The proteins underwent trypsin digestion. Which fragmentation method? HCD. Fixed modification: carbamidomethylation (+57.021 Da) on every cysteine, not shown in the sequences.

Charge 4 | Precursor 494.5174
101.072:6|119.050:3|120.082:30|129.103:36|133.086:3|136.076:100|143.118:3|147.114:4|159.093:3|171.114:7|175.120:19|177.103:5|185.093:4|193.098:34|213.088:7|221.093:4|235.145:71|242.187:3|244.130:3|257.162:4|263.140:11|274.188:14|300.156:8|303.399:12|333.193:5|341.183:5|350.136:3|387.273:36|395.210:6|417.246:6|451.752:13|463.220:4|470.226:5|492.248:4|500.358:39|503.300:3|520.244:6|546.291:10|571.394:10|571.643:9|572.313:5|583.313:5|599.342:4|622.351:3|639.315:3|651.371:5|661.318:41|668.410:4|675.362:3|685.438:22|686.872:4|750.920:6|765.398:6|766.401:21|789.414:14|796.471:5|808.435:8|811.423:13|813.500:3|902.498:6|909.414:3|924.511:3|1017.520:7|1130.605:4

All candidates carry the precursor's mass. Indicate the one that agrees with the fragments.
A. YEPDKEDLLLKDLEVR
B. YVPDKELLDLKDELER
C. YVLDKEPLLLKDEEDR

B
Number of matched b and y ions: 2 for A, 16 for B and 5 for C.

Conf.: 99%
Peak labels: 175.120 -> y1, 417.246 -> y3, 546.291 -> y4, 661.318 -> y5, 789.414 -> y6, 395.210 -> y6++, 902.498 -> y7, 451.752 -> y7++, 1017.520 -> y8, 1130.605 -> y9, 622.351 -> y10++, 686.872 -> y11++, 750.920 -> y12++, 808.435 -> y13++, 571.643 -> y14+++, 263.140 -> b2, 235.145 -> a2, 185.093 -> int. PD-CO, 213.088 -> int. PD, 242.187 -> int. LK, 244.130 -> int. DK, 341.183 -> int. PDK, 470.226 -> int. PDKE, 583.313 -> int. PDKEL, 136.076 -> Y immonium
Likely interfering peptide: LGEYGFQNALIVR (3+), giving 171.114 -> b2, 274.188 -> y2, 300.156 -> b3, 387.273 -> y3, 463.220 -> b4, 500.358 -> y4, 520.244 -> b5, 571.394 -> y5, 685.438 -> y6, 813.500 -> y7, 909.414 -> b8